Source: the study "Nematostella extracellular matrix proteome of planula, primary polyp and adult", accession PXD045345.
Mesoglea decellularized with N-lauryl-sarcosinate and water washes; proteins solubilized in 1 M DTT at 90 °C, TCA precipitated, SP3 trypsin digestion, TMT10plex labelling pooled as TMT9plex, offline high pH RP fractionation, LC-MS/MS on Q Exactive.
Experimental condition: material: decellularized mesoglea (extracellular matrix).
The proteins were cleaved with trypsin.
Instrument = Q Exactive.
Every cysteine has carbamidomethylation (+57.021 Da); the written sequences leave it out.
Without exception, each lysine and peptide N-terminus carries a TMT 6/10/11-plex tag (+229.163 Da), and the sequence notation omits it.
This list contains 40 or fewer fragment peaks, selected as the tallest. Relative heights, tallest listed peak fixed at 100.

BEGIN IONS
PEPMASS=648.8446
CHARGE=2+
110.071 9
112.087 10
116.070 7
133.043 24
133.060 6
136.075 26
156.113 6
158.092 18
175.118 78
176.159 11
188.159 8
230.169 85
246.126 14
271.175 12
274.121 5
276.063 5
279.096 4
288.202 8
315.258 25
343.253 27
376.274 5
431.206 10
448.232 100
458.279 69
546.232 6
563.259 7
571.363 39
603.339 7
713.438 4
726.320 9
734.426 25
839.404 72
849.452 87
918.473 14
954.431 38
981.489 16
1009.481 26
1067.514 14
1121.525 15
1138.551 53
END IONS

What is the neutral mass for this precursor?
1295.675 Da, calculated as (m/z − 1.00728) × 2.

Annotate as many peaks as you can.
112.087 (immonium R-NH3) | 133.043 (immonium C(cam)) | 136.075 (immonium Y) | 158.092 (y1-NH3) | 175.118 (y1) | 230.169 (tag ion) | 246.126 (internal CL-CO) | 271.175 (y2-NH3) | 274.121 (internal CL) | 276.063 (internal DC) | 279.096 (internal YD) | 288.202 (y2) | 315.258 (a1) | 343.253 (b1) | 431.206 (y3-NH3) | 448.232 (y3) | 458.279 (b2) | 546.232 (y4-NH3) | 563.259 (y4) | 571.363 (b3) | 726.320 (y5) | 734.426 (b4) | 839.404 (y6) | 849.452 (b5) | 954.431 (y7) | 981.489 (a6) | 1009.481 (b6)

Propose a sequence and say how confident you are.
IDLYDCLR (99%)